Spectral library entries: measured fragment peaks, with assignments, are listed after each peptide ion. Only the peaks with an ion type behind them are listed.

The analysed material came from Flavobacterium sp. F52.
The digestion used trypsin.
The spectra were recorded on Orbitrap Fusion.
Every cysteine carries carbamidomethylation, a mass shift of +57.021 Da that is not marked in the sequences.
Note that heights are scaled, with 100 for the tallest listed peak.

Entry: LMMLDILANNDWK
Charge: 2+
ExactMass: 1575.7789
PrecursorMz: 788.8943
mass         int          Annotation
217.139      16           a(2)
245.133      20           b(2)
342.200      9            int LDI
360.157      12           int MLD
376.171      44           b(3)
461.260      7            a(4)
473.242      16           int MLDI
489.257      18           b(4)
491.201      7            int MMLD
562.259      14           y(4)
586.271      9            b(5)-H2O
604.280      44           b(5)
658.320      10           y(11)-NH3^2
666.831      11           y(11)^2
676.304      42           y(5)
717.363      44           b(6)
747.340      97           y(6)
779.890      8            prec-H2O^2
830.451      14           b(7)
860.421      100          y(7)
973.505      28           y(8)
1088.532     67           y(9)
1201.617     23           y(10)
1332.670     8            y(11)
Certainty: 99%

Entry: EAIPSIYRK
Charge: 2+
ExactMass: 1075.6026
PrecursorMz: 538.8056
mass         int          Annotation
382.226      18           y(6)^2
529.795      3            prec-H2O^2
579.359      4            y(4)
617.341      4            int PSIYR
666.390      17           y(5)
746.415      3            y(6)-NH3
763.443      100          y(6)
876.531      3            y(7)
Certainty: 99%

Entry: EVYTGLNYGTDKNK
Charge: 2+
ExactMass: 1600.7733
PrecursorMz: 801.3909
mass         int          Annotation
493.231      13           b(4)
550.250      10           b(5)
555.283      8            y(10)^2
555.783      9            y(10)^2 13C
605.800      26           y(11)^2
662.346      23           y(6)
678.331      13           y(12)-H2O^2
678.826      20           y(12)-NH3^2
687.334      100          y(12)^2
792.384      86           prec-H2O^2
825.404      11           y(7)
939.455      21           y(8)
940.441      10           b(8)
1210.602     14           y(11)
Certainty: 99%

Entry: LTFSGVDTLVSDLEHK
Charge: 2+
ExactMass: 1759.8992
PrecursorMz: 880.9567
mass         int          Annotation
284.173      29           y(2)
344.198      15           b(3)-H2O
359.155      10           int SGVD
431.227      11           b(4)-H2O
449.238      14           b(4)
488.248      10           b(5)-H2O
506.261      11           b(5)
526.295      24           y(4)
577.335      15           a(6)
587.320      17           b(6)-H2O
605.326      11           b(6)
641.321      12           y(5)
656.839      21           y(12)^2
700.355      41           y(13)^2
720.355      19           b(7)
728.357      100          y(6)
764.885      7            y(14)-H2O^2
765.385      12           y(14)-NH3^2
773.889      93           y(14)^2
815.403      17           y(15)-H2O^2
821.404      8            b(8)
824.414      22           y(15)^2
827.422      64           y(7)
871.946      38           prec-H2O^2
940.504      18           y(8)
1041.561     19           y(9)
1156.583     59           y(10)
1399.707     7            y(13)
Certainty: 99%

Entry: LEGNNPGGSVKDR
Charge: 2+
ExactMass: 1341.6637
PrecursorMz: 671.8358
mass         int          Annotation
243.138      4            b(2)
290.150      3            y(2)
408.221      11           y(8)^2
414.198      6            b(4)
418.236      7            y(3)
465.239      6            y(9)^2
510.236      4            b(5)-H2O
511.212      8            b(5)-NH3
522.265      4            y(10)^2
528.240      23           b(5)
542.258      9            y(11)-NH3^2
550.772      28           y(11)^2
604.349      5            y(5)
606.287      6            y(12)-H2O^2
606.779      5            y(12)-NH3^2
615.294      13           y(12)^2
661.359      9            y(6)
662.833      6            prec-H2O^2
663.324      52           prec-NH3^2
718.378      9            y(7)
815.433      100          y(8)
929.473      7            y(9)
1100.548     12           y(11)
Certainty: 99%